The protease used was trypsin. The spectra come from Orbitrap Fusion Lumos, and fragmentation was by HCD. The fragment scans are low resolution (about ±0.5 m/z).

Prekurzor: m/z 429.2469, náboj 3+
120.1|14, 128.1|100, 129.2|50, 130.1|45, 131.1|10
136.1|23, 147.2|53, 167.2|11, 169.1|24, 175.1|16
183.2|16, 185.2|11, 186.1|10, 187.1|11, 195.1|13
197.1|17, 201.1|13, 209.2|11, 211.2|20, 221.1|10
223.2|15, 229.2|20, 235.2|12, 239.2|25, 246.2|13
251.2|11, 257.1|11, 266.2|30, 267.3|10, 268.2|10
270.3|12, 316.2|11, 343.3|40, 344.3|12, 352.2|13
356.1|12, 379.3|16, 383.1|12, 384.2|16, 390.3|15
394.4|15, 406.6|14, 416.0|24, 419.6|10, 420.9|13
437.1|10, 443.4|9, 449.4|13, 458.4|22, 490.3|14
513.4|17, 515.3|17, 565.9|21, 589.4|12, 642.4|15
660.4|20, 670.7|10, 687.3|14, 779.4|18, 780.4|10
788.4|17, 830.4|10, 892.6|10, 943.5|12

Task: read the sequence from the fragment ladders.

Precursor record: m/z 429.2469 | charge 3+ | neutral mass 1284.719 Da.

y ladder as read from the C-terminus, with water plus a proton (19.018) as the base:
y1 147.2: +128.2 = K/Q
y2 246.2: +99.0 = V
y3 343.3: +97.1 = P
y5 513.4: +170.1 = a mass that would fit A + V, or G + L/I
y6 642.4: +129.0 = E
y7 779.4: +137.0 = H
y8 892.6: +113.2 = L/I
MH+ exceeds the last y ion by 393.1, corresponding to a gap of unknown composition

b ladder as read from the N-terminus, with a proton (1.007) as the base:
b ion 830.4: +829.4 = a gap of unknown composition
b ion 943.5: +113.1 = L/I
The last b ion falls 324.2 short of MH+ minus water, which corresponds to a gap of unknown composition

b 830.4 plus y 513.4 differs from the neutral mass plus two protons by 57.1 = G

What the steps support is [gap 393.1]LHEGLPV(K/Q); they leave the rest open. Leu and Ile weigh the same, so both are written L.

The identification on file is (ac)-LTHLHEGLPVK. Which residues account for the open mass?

393.1 = (ac)-LTH (calculated 393.201)
Peptide mass: 1284.719 Da (calculated).

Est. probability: 85%
Assignments: 147.2 y1 | 246.2 y2 | 343.3 y3 | 513.4 y5 | 642.4 y6 | 779.4 y7 | 390.3 y7 2+ | 892.6 y8 | 515.3 y9 2+ | 565.9 y10 2+ | 830.4 b7 | 416.0 b7 2+ | 943.5 b8 | 239.2 b2-H2O | 128.1 a1 | 229.2 a2 or y2-NH3 | 257.1 b2 or y5 2+ | 780.4 y7 iso1